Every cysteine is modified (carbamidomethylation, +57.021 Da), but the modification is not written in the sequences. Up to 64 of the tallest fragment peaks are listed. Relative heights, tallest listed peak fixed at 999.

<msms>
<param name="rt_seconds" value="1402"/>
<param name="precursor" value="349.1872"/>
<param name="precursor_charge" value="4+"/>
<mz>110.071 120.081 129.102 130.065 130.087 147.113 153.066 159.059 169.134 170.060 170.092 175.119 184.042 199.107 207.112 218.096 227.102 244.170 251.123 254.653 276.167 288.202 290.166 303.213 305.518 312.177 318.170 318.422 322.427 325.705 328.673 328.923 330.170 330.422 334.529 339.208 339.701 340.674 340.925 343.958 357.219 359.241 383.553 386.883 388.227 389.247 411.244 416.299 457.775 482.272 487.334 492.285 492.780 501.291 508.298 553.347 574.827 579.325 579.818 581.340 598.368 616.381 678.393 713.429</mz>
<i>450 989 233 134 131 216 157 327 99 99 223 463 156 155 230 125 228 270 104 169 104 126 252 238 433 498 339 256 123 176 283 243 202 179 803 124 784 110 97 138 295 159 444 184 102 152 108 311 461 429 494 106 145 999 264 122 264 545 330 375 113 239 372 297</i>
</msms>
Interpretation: NMFSHRLPVHR, 99%
Modified residues: none; Molecular formula: C61H96N22O14S; Intensity explained: 39%; Cleavages seen: 8 of 10; Observed mass: 1392.720 Da
Marked peaks:
y1 175.119
y2 312.177
y3 411.244
y4 508.298
y4²⁺ 254.653
y6²⁺ 389.247
y7²⁺ 457.775
y7³⁺ 305.518
y8²⁺ 501.291
y8³⁺ 334.529
y9²⁺ 574.827
y9³⁺ 383.553
y8-H2O²⁺ 492.285
y8-NH3²⁺ 492.780
a2 218.096
imm(H) 110.071
imm(F) 120.081

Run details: Species listed for the study: Homo sapiens and Mus musculus. Conditions of this sample: strain: C57BL/6; material: cerebellum; genotype: wild type; extract: whole tissue lysate (8 M urea); method: Orbitrap Exploris 480. Enzymatic digestion was performed using trypsin. Fragmentation | HCD.